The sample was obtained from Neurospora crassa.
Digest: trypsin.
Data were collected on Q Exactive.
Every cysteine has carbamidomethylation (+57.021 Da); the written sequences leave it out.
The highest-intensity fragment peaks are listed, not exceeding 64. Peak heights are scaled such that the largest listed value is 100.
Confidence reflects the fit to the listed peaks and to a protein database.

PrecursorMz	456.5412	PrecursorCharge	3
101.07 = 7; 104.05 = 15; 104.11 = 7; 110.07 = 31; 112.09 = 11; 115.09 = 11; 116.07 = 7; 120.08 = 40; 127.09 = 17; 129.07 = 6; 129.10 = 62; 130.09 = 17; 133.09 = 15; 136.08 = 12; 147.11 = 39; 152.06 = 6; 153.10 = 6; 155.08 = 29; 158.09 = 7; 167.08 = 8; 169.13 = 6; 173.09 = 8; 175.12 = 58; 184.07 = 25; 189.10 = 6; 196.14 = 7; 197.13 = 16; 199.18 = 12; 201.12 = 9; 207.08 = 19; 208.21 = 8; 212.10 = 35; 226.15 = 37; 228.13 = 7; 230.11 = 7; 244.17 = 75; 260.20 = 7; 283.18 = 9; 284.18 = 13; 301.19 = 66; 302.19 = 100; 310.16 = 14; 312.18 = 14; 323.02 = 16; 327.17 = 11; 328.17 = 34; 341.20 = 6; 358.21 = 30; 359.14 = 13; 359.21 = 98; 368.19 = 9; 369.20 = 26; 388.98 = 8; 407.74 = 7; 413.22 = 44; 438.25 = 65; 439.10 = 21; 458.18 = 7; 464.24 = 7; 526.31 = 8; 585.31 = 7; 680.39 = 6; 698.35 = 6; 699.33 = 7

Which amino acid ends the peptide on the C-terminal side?
Arginine (R)

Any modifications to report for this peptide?
Yes, the peptide bears phosphorylation on S3.

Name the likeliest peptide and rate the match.
QLS(+79.97)FNGDITHR (confident)

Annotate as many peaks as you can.
101.07 is a1; 110.07 is imm(H); 112.09 is imm(R-17); 120.08 is imm(F); 158.09 is y1-17; 175.12 is y1; 312.18 is y2; 413.22 is y3; 526.31 is y4; 698.35 is y6

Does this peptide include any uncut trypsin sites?
No, none.